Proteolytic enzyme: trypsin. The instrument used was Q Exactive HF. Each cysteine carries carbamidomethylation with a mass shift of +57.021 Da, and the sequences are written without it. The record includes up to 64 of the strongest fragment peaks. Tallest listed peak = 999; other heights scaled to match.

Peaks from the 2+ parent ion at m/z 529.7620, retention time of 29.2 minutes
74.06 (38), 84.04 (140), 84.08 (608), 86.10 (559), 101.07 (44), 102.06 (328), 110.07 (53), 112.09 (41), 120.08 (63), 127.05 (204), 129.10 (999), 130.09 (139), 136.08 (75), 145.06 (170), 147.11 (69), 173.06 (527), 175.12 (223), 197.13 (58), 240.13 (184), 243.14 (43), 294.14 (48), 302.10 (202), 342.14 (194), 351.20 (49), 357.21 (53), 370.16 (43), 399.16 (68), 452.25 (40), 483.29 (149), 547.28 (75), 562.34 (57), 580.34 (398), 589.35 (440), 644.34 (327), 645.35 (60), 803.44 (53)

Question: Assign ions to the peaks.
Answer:
147.11	y1 +K
294.14	y2 +M[Oxidation]
644.34	y6
173.06	b2 +GD
302.10	b3 +E
129.10	y1-H2O
130.09	y1-NH3
483.29	y5-CH4SO
580.34	y6-CH4SO
145.06	a2
351.20	int PPGV
84.04	imm(E-H2O)
84.08	imm(K-NH3)
86.10	imm(L/I)
102.06	imm(E)

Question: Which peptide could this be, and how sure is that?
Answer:
- GDELPPGVM[Oxidation]K | 0.99

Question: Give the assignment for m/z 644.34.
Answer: The peak at m/z 644.34 belongs to y6, i.e. the last 6 residues (PPGVMK), charge 1+.